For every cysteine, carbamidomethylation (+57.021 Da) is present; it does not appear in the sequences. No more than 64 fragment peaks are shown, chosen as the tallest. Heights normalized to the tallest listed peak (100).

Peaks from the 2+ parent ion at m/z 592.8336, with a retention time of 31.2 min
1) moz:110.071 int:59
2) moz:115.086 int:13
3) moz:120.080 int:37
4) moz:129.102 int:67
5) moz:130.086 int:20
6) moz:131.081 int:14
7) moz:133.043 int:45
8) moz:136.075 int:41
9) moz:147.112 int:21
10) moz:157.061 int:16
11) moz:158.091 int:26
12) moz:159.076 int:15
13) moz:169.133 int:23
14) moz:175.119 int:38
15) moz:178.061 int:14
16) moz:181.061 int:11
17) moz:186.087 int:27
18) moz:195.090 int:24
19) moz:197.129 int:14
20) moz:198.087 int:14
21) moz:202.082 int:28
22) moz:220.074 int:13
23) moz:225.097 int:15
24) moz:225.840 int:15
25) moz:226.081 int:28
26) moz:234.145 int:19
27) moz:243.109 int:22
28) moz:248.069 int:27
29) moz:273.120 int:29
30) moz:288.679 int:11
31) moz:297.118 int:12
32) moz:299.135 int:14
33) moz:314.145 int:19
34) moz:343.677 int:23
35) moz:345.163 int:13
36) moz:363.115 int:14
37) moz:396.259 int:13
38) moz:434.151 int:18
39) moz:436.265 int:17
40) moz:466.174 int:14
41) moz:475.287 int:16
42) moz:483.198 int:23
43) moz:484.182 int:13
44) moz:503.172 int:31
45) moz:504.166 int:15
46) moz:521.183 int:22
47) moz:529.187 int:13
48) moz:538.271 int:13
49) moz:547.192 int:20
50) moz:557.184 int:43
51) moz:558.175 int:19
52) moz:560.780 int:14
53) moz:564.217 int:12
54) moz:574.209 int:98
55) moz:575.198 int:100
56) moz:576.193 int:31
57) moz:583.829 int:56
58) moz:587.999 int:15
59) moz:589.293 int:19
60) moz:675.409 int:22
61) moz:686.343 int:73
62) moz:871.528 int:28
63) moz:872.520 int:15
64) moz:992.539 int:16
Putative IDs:
1. QNAPVTVIQSK (0.99)
Modifications: none; Calculated mass: 1183.6561 Da; Matched intensity: 22%; Cleavages seen: 6 of 10; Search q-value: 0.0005; Source protein: AT-rich interactive domain-containing protein 2 (ARID2, Q68CP9); Protein's organism: Homo sapiens; Termini: one end was not made by the enzyme
Matched peaks:
1) moz:110.071 int:59 assignment:n/a
2) moz:115.086 int:13 assignment:n/a
3) moz:120.080 int:37 assignment:n/a
4) moz:129.102 int:67 assignment:y_1-H2O
5) moz:130.086 int:20 assignment:y_1-NH3
6) moz:131.081 int:14 assignment:n/a
7) moz:133.043 int:45 assignment:n/a
8) moz:136.075 int:41 assignment:n/a
9) moz:147.112 int:21 assignment:y_1
10) moz:157.061 int:16 assignment:n/a
11) moz:158.091 int:26 assignment:n/a
12) moz:159.076 int:15 assignment:n/a
13) moz:169.133 int:23 assignment:n/a
14) moz:175.119 int:38 assignment:n/a
15) moz:178.061 int:14 assignment:n/a
16) moz:181.061 int:11 assignment:n/a
17) moz:186.087 int:27 assignment:n/a
18) moz:195.090 int:24 assignment:n/a
19) moz:197.129 int:14 assignment:n/a
20) moz:198.087 int:14 assignment:n/a
21) moz:202.082 int:28 assignment:n/a
22) moz:220.074 int:13 assignment:n/a
23) moz:225.097 int:15 assignment:b_2-H2O
24) moz:225.840 int:15 assignment:n/a
25) moz:226.081 int:28 assignment:b_2-NH3
26) moz:234.145 int:19 assignment:y_2
27) moz:243.109 int:22 assignment:b_2
28) moz:248.069 int:27 assignment:n/a
29) moz:273.120 int:29 assignment:n/a
30) moz:288.679 int:11 assignment:n/a
31) moz:297.118 int:12 assignment:b_3-NH3
32) moz:299.135 int:14 assignment:n/a
33) moz:314.145 int:19 assignment:b_3
34) moz:343.677 int:23 assignment:n/a
35) moz:345.163 int:13 assignment:n/a
36) moz:363.115 int:14 assignment:n/a
37) moz:396.259 int:13 assignment:n/a
38) moz:434.151 int:18 assignment:n/a
39) moz:436.265 int:17 assignment:y_8++
40) moz:466.174 int:14 assignment:n/a
41) moz:475.287 int:16 assignment:y_4
42) moz:483.198 int:23 assignment:n/a
43) moz:484.182 int:13 assignment:n/a
44) moz:503.172 int:31 assignment:n/a
45) moz:504.166 int:15 assignment:n/a
46) moz:521.183 int:22 assignment:n/a
47) moz:529.187 int:13 assignment:n/a
48) moz:538.271 int:13 assignment:n/a
49) moz:547.192 int:20 assignment:n/a
50) moz:557.184 int:43 assignment:n/a
51) moz:558.175 int:19 assignment:n/a
52) moz:560.780 int:14 assignment:n/a
53) moz:564.217 int:12 assignment:n/a
54) moz:574.209 int:98 assignment:n/a
55) moz:575.198 int:100 assignment:n/a
56) moz:576.193 int:31 assignment:n/a
57) moz:583.829 int:56 assignment:precursor-H2O++
58) moz:587.999 int:15 assignment:n/a
59) moz:589.293 int:19 assignment:n/a
60) moz:675.409 int:22 assignment:y_6
61) moz:686.343 int:73 assignment:n/a
62) moz:871.528 int:28 assignment:y_8
63) moz:872.520 int:15 assignment:n/a
64) moz:992.539 int:16 assignment:n/a

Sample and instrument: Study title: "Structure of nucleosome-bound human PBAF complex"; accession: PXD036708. organism=Homo sapiens. PBAF (expressed in Expi293F cells) mixed 1:1 with acetylated nucleosome plus ADP-BeF3, cross-linked with DSS, acetone precipitated, reduced, alkylated, trypsin digested, C18 desalted; EASY-nLC, Q Exactive DDA, pLink2 analysis. Experimental condition: strain: Expi293F; material: purified recombinant PBAF complex bound to acetylated nucleosome; treatment: DSS cross-linking with ADP-BeF3. Digestion of the proteins employed trypsin. Mass spectrometer: Q Exactive. Fragmentation method: HCD.